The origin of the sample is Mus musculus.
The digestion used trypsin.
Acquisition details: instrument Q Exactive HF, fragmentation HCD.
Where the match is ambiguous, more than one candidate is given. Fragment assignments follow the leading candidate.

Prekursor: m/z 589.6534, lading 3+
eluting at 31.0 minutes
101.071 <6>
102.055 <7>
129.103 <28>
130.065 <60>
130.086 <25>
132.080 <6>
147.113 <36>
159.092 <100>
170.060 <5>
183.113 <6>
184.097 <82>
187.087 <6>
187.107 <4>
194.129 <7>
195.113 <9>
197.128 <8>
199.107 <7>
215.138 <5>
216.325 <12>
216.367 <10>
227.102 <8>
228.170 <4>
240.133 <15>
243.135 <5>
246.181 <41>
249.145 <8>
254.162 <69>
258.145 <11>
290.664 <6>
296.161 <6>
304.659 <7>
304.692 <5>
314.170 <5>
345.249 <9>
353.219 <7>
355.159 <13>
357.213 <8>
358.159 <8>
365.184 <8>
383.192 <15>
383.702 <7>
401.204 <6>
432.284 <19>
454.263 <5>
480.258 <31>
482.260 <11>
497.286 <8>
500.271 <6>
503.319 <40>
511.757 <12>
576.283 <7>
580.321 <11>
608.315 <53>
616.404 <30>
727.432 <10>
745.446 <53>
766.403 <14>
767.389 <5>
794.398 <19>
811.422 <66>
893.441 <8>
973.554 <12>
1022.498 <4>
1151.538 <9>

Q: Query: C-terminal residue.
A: Residue: lysine (K).

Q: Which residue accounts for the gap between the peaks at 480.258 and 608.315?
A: The gap is 128.057, which matches glutamine (Q), residue mass 128.059.

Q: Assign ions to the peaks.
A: 147.113 -> y1 | 246.181 -> y2 | 345.249 -> y3 | 432.284 -> y4 | 503.319 -> y5 | 616.404 -> y6 | 745.446 -> y7 | 973.554 -> y8 | 580.321 -> y9^2 | 254.162 -> b2 | 480.258 -> b4 | 608.315 -> b5 | 304.659 -> b5^2 | 794.398 -> b6 | 1022.498 -> b7 | 511.757 -> b7^2 | 1151.538 -> b8 | 576.283 -> b8^2 | 129.103 -> y1-H2O | 130.086 -> y1-NH3 | 228.170 -> y2-H2O | 727.432 -> y7-H2O | 766.403 -> a6 | 187.107 -> int. SV | 199.107 -> int. PE-CO | 215.138 -> int. EI-CO | 227.102 -> int. PE | 240.133 -> int. ASV-H2O | 243.135 -> int. EI | 258.145 -> int. ASV | 296.161 -> int. EIA-H2O | 314.170 -> int. EIA | 355.159 -> int. PEQ | 357.213 -> int. ASVV | 358.159 -> int. K(+100.02)E | 401.204 -> int. EIAS | 101.071 -> Imm-Q | 102.055 -> Imm-E | 159.092 -> Imm-W

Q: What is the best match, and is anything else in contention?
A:
1) PRPEQWK(+100.02)EIASVVK	0.90

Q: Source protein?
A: Aspartate aminotransferase, mitochondrial (Got2, P05202), residues 221 to 234.

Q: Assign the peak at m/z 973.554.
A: The peak at m/z 973.554 comes from y8, that is, the last 8 residues (KEIASVVK), charge 1+.